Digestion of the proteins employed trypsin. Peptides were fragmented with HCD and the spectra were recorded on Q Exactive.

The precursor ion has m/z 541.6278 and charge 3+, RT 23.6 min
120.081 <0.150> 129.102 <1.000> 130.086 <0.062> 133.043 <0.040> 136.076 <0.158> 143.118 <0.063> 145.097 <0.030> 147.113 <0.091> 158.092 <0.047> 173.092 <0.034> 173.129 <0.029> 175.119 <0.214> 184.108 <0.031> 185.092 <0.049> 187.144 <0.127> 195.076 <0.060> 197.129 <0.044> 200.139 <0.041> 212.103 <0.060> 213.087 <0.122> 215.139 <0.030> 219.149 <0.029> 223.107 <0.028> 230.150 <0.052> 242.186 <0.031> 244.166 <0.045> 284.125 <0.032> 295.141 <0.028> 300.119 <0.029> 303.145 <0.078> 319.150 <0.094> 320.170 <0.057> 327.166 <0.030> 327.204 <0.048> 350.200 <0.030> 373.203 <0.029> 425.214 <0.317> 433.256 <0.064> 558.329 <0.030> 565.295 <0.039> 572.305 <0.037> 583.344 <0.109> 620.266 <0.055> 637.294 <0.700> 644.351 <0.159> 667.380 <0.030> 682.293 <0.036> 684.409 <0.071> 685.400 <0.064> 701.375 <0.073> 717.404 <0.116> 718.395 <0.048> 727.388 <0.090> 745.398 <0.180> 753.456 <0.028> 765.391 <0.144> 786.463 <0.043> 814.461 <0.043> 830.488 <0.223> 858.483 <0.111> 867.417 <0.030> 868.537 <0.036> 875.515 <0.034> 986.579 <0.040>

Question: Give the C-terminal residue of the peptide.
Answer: Arginine, symbol R.

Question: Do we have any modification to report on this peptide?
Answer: None.

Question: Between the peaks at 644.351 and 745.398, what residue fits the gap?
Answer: Gap: 101.047 | Match: threonine (T) | Residue mass: 101.048

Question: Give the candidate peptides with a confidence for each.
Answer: YRLPNTLKPDSYR
Estimated confidence: 99%
Next best: none in contention

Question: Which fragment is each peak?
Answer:
- 136.076: imm(Y)
- 158.092: y_1-NH3
- 175.119: y_1
- 184.108: internal-PN-CO
- 185.092: internal-PD-CO
- 187.144: internal-TL-CO
- 197.129: internal-TL-H2O
- 212.103: internal-PN
- 213.087: internal-PD
- 215.139: internal-TL
- 242.186: internal-LK
- 300.119: internal-PDS
- 303.145: b_2-NH3
- 319.150: y_5++
- 320.170: b_2
- 373.203: b_6++
- 425.214: y_3
- 433.256: b_3
- 620.266: y_5-NH3
- 637.294: y_5
- 644.351: b_5
- 717.404: a_6
- 727.388: b_6-H2O
- 745.398: b_6
- 765.391: y_6
- 830.488: a_7
- 858.483: b_7
- 986.579: b_8

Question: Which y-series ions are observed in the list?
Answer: y1, y3, y5 and y6.

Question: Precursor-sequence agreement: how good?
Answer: Theoretical m/z 541.6265; mass error +2.4 ppm.